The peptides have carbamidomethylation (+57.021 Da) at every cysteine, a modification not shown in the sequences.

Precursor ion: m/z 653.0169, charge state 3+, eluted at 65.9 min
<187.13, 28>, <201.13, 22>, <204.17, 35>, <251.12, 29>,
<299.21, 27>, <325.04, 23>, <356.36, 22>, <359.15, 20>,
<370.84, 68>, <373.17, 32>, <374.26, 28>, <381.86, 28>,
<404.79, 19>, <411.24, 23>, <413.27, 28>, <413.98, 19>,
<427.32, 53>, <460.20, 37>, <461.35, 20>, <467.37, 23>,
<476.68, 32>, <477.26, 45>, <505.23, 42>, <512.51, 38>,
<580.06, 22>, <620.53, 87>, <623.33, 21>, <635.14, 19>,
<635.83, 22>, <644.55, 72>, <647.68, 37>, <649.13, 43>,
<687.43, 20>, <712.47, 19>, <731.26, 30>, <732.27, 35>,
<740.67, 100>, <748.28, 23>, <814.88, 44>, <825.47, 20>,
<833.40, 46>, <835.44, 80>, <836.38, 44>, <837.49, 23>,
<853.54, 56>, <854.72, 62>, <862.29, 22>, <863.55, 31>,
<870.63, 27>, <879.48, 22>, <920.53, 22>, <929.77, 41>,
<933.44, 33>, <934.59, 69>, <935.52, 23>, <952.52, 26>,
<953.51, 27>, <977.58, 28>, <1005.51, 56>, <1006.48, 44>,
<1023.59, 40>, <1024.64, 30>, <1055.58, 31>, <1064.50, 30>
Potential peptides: {"VRPLNCIVAVSQN(+0.98)MGIGK": 0.98}
Mods: deamidation on N13 | Calculated mass: 1956.0285 Da | Error: +0.2 ppm | Matched intensity: 40% | Backbone bonds with an ion: 10 of 17 | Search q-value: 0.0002 | Organism: Mus musculus | Observed mass: 1956.029 Da | Order not fixed by the main ion series: R2-C6, Q12-N13, G15-I16, G17-K18
Explained peaks: 204.17 y(2), 374.26 y(4), 505.23 y(5), 748.28 y(7), 835.44 y(8), 1005.51 y(10), 929.77 y(17)²⁺, 370.84 b(6)²⁺, 853.54 b(7), 427.32 b(7)²⁺, 952.52 b(8), 1023.59 b(9), 512.51 b(9)²⁺, 187.13 y(2)-NH3, 299.21 y(3)-H2O, 356.36 y(4)-H2O, 920.53 y(17)-H2O²⁺, 712.47 a(6), 825.47 a(7), 934.59 y(9) or b(8)-H2O, 836.38 y(8) 13C, 1006.48 y(10) 13C, 1024.64 b(9) 13C

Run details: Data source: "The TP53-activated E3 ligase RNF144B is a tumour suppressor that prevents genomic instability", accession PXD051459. Species of origin: Mus musculus. The study asks which proteins the TP53 target E3 ubiquitin ligase RNF144B controls during suppression of transformation. Oncogene-expressing (E1A and HRas G12V) mouse embryonic fibroblasts carrying a control shRNA against Renilla luciferase or an shRNA against Rnf144b were compared by label-free steady-state proteomics in three biological replicates each. The sample: material: oncogene-expressing (E1A, HRas G12V) mouse embryonic fibroblasts; genotype: Rnf144b knockdown (shRNA); medium: DMEM with 10% FBS. Digestion enzyme: trypsin. Acquisition: HCD on Orbitrap Eclipse. Fragments were measured at unit resolution, so match them within 0.5 m/z.